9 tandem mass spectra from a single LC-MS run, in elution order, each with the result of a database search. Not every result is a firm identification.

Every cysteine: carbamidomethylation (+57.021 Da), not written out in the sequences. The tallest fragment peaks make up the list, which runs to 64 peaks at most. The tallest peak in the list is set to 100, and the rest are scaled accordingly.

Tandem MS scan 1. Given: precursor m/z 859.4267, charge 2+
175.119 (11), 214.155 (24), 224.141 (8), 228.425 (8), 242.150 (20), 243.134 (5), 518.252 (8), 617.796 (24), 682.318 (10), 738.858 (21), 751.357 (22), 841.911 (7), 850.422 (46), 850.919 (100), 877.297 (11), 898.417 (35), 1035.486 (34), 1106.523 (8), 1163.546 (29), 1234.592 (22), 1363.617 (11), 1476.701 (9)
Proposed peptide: QLLEAGAHFGH(ox)QTHR
Estimated confidence: 35%
Runners-up: QLLEAGAHFGHQTH(ox)R (confidence 35%); anything else (confidence 30%)
The doubt is over which residue is modified.
Precursor neutral mass: 1716.839 Da
Identified fragments (best match): y1 = 175.119; y6 = 751.357; y7 = 898.417; y8 = 1035.486; y8^2+ = 518.252; y9 = 1106.523; y10 = 1163.546; y11 = 1234.592; y11^2+ = 617.796; y12 = 1363.617; y12^2+ = 682.318; y13 = 1476.701; y13^2+ = 738.858; b2 = 242.150; b2-18 = 224.141; a2 = 214.155; p-18^2+ = 850.422; p-17^2+ = 850.919; internal-LE = 243.134

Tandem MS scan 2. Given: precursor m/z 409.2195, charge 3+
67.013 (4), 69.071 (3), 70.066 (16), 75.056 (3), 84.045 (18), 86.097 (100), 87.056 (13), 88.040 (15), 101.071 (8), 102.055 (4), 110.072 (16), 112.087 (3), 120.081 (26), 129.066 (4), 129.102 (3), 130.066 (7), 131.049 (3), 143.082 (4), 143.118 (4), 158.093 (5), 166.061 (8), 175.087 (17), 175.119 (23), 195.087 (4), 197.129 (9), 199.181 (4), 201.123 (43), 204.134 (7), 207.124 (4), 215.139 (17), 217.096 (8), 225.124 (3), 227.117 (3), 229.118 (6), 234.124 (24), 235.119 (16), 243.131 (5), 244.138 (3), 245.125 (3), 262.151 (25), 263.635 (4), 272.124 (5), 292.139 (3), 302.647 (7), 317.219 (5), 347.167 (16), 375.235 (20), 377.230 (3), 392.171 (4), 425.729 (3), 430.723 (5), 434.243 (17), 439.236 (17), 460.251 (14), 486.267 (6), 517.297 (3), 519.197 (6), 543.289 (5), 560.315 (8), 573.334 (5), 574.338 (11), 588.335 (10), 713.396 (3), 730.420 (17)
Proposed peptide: NFPHGLGQISR
Estimated confidence: 99%
Theoretical neutral mass: 1224.6364 Da
Matched intensity: 63%
Taxon: Caulobacter vibrioides
Precursor neutral mass: 1224.637 Da
Identified fragments: y1 = 175.119; y2 = 262.151; y3 = 375.235; y5 = 560.315; y7 = 730.420; y8^2+ = 434.243; y1-17 = 158.093; y2-18 = 244.138; y2-17 = 245.125; y4-17 = 486.267; y5-17 = 543.289; y7-17 = 713.396; y8-17^2+ = 425.729; a1 = 87.056; a2 = 234.124; internal-HG = 195.087; internal-IS = 201.123; internal-PH-28 = 207.124; internal-PH = 235.119; internal-PHG = 292.139; immonium P = 70.066; immonium Q-17 = 84.045; immonium L/I = 86.097; immonium Q = 101.071; immonium H = 110.072; immonium R-17 = 112.087; immonium F = 120.081

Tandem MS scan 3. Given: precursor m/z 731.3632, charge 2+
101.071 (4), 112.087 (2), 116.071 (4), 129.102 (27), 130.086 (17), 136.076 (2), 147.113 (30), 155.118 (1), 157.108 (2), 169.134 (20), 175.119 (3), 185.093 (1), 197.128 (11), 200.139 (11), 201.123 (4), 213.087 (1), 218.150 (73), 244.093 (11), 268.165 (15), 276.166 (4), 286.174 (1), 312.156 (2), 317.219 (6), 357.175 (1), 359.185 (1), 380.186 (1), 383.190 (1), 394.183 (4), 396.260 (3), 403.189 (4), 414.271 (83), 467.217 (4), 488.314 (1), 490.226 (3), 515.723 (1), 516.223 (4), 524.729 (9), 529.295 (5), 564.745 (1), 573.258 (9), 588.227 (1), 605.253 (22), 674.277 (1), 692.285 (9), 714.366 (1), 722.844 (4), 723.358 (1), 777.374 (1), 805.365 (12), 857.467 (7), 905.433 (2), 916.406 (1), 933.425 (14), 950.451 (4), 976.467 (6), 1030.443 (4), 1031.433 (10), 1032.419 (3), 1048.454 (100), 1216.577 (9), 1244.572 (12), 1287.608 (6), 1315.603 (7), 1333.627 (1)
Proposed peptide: RMAMDSLQDPVAK
Estimated confidence: 99%
Theoretical neutral mass: 1460.7116 Da
Matched intensity: 94%
Taxon: Caulobacter vibrioides
Precursor neutral mass: 1460.712 Da
Identified fragments: y1 = 147.113; y2 = 218.150; y3 = 317.219; y4 = 414.271; y5 = 529.295; y8 = 857.467; b3 = 359.185; b4 = 490.226; b5 = 605.253; b6 = 692.285; b7 = 805.365; b7^2+ = 403.189; b8 = 933.425; b8^2+ = 467.217; b9 = 1048.454; b9^2+ = 524.729; b10^2+ = 573.258; b11 = 1244.572; b12 = 1315.603; y1-18 = 129.102; y1-17 = 130.086; y2-18 = 200.139; y2-17 = 201.123; y4-18 = 396.260; y12-18 = 1287.608; b5-17 = 588.227; b6-18 = 674.277; b7-18^2+ = 394.183; b8-17 = 916.406; b9-18 = 1030.443; b9-17 = 1031.433; b9-18^2+ = 515.723; b10-17^2+ = 564.745; a7 = 777.374; a8 = 905.433; a11 = 1216.577; p-17^2+ = 722.844; internal-PV-28 = 169.134; internal-DP-28 = 185.093; internal-PV = 197.128; internal-DP = 213.087; internal-QD = 244.093; internal-PVA = 268.165; internal-DPV = 312.156; internal-LQD = 357.175; internal-DPVA = 383.190; immonium Q = 101.071; immonium R-17 = 112.087

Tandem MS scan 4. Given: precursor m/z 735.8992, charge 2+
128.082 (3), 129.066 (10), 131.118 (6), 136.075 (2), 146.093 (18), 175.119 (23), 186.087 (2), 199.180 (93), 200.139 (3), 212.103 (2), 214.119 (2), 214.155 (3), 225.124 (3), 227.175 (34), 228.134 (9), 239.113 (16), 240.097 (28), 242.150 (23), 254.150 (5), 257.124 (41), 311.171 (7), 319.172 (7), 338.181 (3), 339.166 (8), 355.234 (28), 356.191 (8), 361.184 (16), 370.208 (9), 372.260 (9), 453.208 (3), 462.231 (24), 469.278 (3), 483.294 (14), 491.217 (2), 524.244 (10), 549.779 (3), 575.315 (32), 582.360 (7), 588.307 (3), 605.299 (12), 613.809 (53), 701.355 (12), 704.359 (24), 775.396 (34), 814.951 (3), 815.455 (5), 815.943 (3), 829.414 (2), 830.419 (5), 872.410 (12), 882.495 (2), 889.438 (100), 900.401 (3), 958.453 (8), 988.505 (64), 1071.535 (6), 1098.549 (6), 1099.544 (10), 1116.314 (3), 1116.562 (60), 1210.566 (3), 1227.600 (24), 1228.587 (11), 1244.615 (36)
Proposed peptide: IIQQVNAELTGER
Estimated confidence: 99%
Theoretical neutral mass: 1469.7838 Da
Matched intensity: 78%
Taxon: Caulobacter vibrioides
Precursor neutral mass: 1469.784 Da
Identified fragments: y1 = 175.119; y3 = 361.184; y4 = 462.231; y5 = 575.315; y6 = 704.359; y7 = 775.396; y8 = 889.438; y9 = 988.505; y10 = 1116.562; y11 = 1244.615; b2 = 227.175; b3 = 355.234; b4 = 483.294; b5 = 582.360; y8-17 = 872.410; y10-18 = 1098.549; y10-17 = 1099.544; y10-18^2+ = 549.779; y11-17 = 1227.600; y11-18^2+ = 613.809; a2 = 199.180; internal-NA = 186.087; internal-QV-28 = 200.139; internal-VN = 214.119; internal-IQ-28 = 214.155; internal-QV = 228.134; internal-IQ = 242.150; internal-QQ = 257.124; internal-QQV = 356.191; internal-IQQ = 370.208; internal-IQQV = 469.278

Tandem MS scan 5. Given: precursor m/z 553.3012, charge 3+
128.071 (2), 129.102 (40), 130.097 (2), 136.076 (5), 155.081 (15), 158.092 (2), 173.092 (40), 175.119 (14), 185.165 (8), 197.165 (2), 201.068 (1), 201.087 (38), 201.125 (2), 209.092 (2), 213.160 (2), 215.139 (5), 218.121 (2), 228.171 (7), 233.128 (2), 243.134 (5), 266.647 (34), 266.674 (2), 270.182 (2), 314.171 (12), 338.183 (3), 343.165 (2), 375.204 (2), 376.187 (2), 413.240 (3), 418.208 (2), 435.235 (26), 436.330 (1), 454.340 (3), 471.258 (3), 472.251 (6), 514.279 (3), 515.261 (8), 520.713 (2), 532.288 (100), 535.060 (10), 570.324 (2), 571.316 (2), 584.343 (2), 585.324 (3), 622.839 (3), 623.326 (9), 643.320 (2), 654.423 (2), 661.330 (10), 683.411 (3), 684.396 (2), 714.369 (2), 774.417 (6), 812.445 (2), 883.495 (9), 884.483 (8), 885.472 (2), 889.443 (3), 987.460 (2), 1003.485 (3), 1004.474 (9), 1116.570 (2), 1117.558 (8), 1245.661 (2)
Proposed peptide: AELVKLN(deam)DLEPPYR
Estimated confidence: 75%
Runners-up: AELVKLNDLEPPYR selected as M+1 (confidence 10%)
The extra dalton could be deamidation or an isotope peak.
Taxon: Caulobacter vibrioides
Precursor neutral mass: 1656.882 Da
Identified fragments (best match): y1 = 175.119; y2 = 338.183; y3 = 435.235; y3^2+ = 218.121; y4 = 532.288; y4^2+ = 266.647; y5 = 661.330; y6 = 774.417; y7 = 889.443; y8 = 1004.474; y9 = 1117.558; y10 = 1245.661; y10^2+ = 623.326; b2 = 201.087; b3 = 314.171; b4 = 413.240; b6 = 654.423; b8 = 884.483; y1-17 = 158.092; y3-17 = 418.208; y4-18 = 514.279; y4-17 = 515.261; y5-18 = 643.320; a2 = 173.092; internal-LV-28 = 185.165; internal-LV = 213.160; internal-EL-28 = 215.139; internal-VK = 228.171; internal-EL = 243.134; internal-LVKL = 454.340; immonium Y = 136.076

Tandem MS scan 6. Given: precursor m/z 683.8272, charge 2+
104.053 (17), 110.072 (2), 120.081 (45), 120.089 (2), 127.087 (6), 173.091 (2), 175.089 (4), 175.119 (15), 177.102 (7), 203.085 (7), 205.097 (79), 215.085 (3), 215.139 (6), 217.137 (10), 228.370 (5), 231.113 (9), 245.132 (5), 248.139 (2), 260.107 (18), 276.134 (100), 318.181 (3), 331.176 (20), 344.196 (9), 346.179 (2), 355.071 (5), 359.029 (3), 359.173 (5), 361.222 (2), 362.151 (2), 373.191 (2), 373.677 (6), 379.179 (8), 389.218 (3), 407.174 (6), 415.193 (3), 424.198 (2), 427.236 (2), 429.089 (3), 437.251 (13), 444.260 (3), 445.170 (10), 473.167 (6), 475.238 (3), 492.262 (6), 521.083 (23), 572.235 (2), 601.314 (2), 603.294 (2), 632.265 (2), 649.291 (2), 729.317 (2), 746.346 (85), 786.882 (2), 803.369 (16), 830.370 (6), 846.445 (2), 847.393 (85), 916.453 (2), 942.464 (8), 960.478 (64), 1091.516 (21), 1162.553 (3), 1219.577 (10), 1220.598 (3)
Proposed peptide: FGAMLTPD(-h2o)DYVR
Estimated confidence: 45%
Runners-up: FGAMLTPDD(-h2o)YVR (confidence 45%)
The doubt is over which residue is modified.
Taxon: Caulobacter vibrioides
Precursor neutral mass: 1365.640 Da
Identified fragments (best match): y1 = 175.119; y3 = 437.251; y5 = 649.291; y6 = 746.346; y6^2+ = 373.677; y7 = 847.393; y7^2+ = 424.198; y8 = 960.478; y9 = 1091.516; y10 = 1162.553; y11 = 1219.577; b2 = 205.097; b3 = 276.134; b4 = 407.174; y5-17 = 632.265; y6-17 = 729.317; y7-17 = 830.370; y7-18^2+ = 415.193; y8-18 = 942.464; b6-18 = 603.294; a2 = 177.102; a3 = 248.139; a4 = 379.179; internal-AM-28 = 175.089; internal-AM = 203.085; internal-LT = 215.139; internal-ML-28 = 217.137; internal-ML = 245.132; internal-GAM = 260.107; internal-MLT = 346.179; internal-GAML = 373.191; internal-PD(-h2o)DY = 473.167; internal-PD(-h2o)DYV = 572.235; immonium M = 104.053; immonium F = 120.081

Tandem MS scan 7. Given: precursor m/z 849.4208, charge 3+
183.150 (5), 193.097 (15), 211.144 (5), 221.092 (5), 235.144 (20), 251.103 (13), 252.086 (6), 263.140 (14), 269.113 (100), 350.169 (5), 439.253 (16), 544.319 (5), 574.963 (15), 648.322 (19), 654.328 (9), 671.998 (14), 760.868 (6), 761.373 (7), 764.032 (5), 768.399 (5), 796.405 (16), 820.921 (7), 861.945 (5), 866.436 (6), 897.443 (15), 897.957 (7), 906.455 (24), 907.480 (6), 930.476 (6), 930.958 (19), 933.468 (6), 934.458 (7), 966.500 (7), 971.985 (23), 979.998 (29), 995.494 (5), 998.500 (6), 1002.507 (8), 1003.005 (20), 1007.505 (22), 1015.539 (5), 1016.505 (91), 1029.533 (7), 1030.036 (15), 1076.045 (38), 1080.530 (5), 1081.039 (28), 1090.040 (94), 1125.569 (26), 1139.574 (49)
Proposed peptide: GYPLLDHHFTPRPGAAETAFVYS
Estimated confidence: 90%
Theoretical neutral mass: 2545.2390 Da
Matched intensity: 61%
Taxon: Caulobacter vibrioides
Precursor neutral mass: 2545.241 Da
Identified fragments: y2 = 269.113; b2 = 221.092; b5 = 544.319; b7 = 796.405; b8 = 933.468; b9 = 1080.530; b17^2+ = 930.476; b19^2+ = 1016.505; b20^2+ = 1090.040; b21^2+ = 1139.574; y2-18 = 251.103; y3-18 = 350.169; b18-18^2+ = 971.985; b19-18^2+ = 1007.505; b20-18^2+ = 1081.039; a2 = 193.097; internal-PL-28 = 183.150; internal-PL = 211.144; internal-VY-28 = 235.144; internal-VY = 263.140; internal-PLLD = 439.253

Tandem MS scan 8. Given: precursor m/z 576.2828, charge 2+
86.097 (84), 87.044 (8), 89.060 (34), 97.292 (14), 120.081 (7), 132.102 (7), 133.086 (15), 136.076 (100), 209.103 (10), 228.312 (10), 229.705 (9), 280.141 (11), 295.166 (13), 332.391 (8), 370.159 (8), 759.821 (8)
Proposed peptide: AHAFMALDYL
Estimated confidence: 60%
Runners-up: anything else (confidence 40%)
Precursor neutral mass: 1150.551 Da
Identified fragments: y1 = 132.102; y2 = 295.166; b2 = 209.103; b3 = 280.141; immonium L/I = 86.097; immonium F = 120.081; immonium Y = 136.076

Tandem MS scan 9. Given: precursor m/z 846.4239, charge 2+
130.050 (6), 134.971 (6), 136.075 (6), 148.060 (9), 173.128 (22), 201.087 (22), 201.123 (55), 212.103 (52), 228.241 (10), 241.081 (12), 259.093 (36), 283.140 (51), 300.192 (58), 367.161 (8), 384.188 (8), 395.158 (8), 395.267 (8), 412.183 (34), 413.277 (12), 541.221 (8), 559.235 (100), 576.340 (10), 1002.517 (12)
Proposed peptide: SLVLYIDDTLPNAEE
Estimated confidence: 90%
Theoretical neutral mass: 1690.8301 Da
Matched intensity: 91%
Taxon: Caulobacter vibrioides
Precursor neutral mass: 1690.833 Da
Identified fragments: y1 = 148.060; y5 = 559.235; b2 = 201.123; b3 = 300.192; b4 = 413.277; b5 = 576.340; y1-18 = 130.050; y2-18 = 259.093; y5-18 = 541.221; b4-18 = 395.267; b9-18 = 1002.517; a2 = 173.128; internal-AE = 201.087; internal-PN = 212.103; internal-PNA = 283.140; internal-PNAE = 412.183; immonium Y = 136.075

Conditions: Sampled organism(s): Caulobacter vibrioides. The study maps protein interaction partners of the cell-division regulator DipM and its autolysin targets in Caulobacter crescentus by crosslinking co-immunoprecipitation and mass spectrometry. These runs belong to the SdpA-FLAG bait experiment, in which the FLAG-tagged lytic transglycosylase SdpA is compared with an untagged SdpA control strain. Sample details: strain: NA1000 derivative; material: cells; extract: anti-FLAG co-immunoprecipitation after formaldehyde crosslinking. Proteins were cut into peptides with trypsin. The measurements used Q Exactive Plus as the mass spectrometer and HCD for fragmentation.